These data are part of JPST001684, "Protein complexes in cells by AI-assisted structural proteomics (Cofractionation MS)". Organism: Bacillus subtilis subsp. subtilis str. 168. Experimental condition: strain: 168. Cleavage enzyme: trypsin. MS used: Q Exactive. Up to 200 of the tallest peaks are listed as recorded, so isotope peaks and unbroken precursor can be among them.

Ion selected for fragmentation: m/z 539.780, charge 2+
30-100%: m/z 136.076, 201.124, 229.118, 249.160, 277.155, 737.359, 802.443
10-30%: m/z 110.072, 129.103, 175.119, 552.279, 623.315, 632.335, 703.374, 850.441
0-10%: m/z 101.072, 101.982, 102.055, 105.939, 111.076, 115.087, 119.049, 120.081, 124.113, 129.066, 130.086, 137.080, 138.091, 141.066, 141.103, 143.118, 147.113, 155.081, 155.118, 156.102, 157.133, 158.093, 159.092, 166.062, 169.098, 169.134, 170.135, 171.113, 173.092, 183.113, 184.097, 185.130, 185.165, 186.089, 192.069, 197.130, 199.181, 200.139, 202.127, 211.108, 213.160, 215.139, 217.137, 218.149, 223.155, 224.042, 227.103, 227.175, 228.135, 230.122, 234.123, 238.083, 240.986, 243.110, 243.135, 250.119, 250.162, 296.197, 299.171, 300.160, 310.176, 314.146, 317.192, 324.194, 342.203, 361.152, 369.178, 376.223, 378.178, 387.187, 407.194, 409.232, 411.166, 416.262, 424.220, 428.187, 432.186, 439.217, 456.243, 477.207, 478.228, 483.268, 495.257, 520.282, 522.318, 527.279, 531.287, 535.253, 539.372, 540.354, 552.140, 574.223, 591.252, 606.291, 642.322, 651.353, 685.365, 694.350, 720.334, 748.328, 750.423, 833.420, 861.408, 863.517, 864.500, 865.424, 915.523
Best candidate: DLINAGANYK
Match confidence: secure
Alternative assignments: -
Explained intensity: 57%
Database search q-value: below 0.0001
Protein match: Putative cysteine protease YraA (yraA, O06006)
Neutral mass: 1077.545 Da
Residues the ladder does not order: D1-L2
Labelled peaks: 101.072 AG-CO internal, 129.066 AG internal, 129.103 y1-H2O, 130.086 y1-NH3, 136.076 immonium Y, 137.080 immonium Y isotope, 147.113 y1, 158.093 NA-CO internal, 186.089 NA internal, 199.181 LI-CO internal, 200.139 IN-CO internal, 201.124 a2, 202.127 a2 isotope, 211.108 b2-H2O, 227.175 LI internal, 228.135 IN internal, 229.118 b2, 230.122 b2 isotope, 243.110 NAG internal, 299.171 INA internal, 310.176 y2, 314.146 NAGA internal, 324.194 b3-H2O, 342.203 b3, 369.178 y7++, 407.194 y3-NH3, 424.220 y3, 439.217 b4-NH3, 456.243 b4, 478.228 y4-NH3, 495.257 y4, 527.279 b5, 535.253 y5-NH3, 552.279 y5, 606.291 y6-NH3, 623.315 y6, 720.334 y7-NH3, 737.359 y7, 833.420 y8-NH3, 850.441 y8